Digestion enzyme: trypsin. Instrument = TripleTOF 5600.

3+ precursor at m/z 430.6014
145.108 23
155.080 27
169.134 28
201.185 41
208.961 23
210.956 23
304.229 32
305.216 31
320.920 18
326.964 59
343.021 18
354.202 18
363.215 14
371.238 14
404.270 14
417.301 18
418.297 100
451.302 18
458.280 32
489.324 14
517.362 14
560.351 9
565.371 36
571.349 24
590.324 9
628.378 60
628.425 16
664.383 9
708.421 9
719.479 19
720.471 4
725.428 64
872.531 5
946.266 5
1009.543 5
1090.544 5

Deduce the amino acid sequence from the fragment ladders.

The precursor appears at m/z 430.6014 with charge 3+; its neutral mass is 1288.782 Da.

y series from the C-terminal end, starting value H2O + H+ (19.018):
y 371.238: +352.220 = a gap that this step does not resolve
y 458.280: +87.042 = S
y 571.349: +113.069 = L/I
y 628.378: +57.029 = G
y 725.428: +97.050 = P
How far from the last y ion to MH+? 564.36 = a gap (could be F + L/I, after taking off the terminal +304.21, in either order)

Series: b; read from: N-terminus; start: a proton (1.007):
b1 418.297: +417.290 = L/I with the terminal +304.21
b2 565.371: +147.074 = F

Reading, N- to C-terminus: (itraq8)-LFPGLS{352.220} (unresolved stretches are given as masses). Leu and Ile weigh the same, so both are written L.

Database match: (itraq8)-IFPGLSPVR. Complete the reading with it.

352.220 = PVR (calculated 352.222)
The whole peptide comes to 1288.781 Da, against 1288.782 measured.

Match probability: 0.99
Ions assigned: y3 at 371.24, y4 at 458.28, y5 at 571.35, y6 at 628.38, y7 at 725.43, y7++ at 363.22, b1 at 418.30, b2 at 565.37, internal PG at 155.08